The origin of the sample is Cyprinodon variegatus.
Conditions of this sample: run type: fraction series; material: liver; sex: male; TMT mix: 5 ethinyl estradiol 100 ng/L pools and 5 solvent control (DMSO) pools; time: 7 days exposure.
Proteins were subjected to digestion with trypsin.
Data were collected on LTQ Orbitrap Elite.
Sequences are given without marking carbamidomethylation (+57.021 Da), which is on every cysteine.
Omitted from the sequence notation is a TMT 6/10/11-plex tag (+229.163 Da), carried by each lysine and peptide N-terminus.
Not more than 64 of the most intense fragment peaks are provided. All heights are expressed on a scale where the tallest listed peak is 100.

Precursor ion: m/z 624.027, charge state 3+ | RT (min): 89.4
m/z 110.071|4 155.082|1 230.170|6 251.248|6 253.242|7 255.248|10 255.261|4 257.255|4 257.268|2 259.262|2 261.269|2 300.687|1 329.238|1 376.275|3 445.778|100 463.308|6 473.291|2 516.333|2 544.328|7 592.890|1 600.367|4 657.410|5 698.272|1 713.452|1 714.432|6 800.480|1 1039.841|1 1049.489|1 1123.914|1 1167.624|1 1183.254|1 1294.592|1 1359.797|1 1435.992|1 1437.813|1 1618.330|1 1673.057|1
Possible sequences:
#1 VSGAIGPCVSLHSK [very strong]
Calculated monoisotopic mass: 1869.0548 Da
Taxon: Cyprinodon variegatus
Measured neutral mass: 1869.059 Da
Order not fixed by the main ion series: S2-G3, P7-V9
Fragment matches: 110.071 -> Imm-H, 230.170 -> intact tag, 300.687 -> y3++, 329.238 -> b1, 376.275 -> y1, 463.308 -> y2, 473.291 -> b3, 516.333 -> a4, 544.328 -> b4, 600.367 -> y3, 657.410 -> b5, 713.452 -> y4, 714.432 -> b6, 800.480 -> y5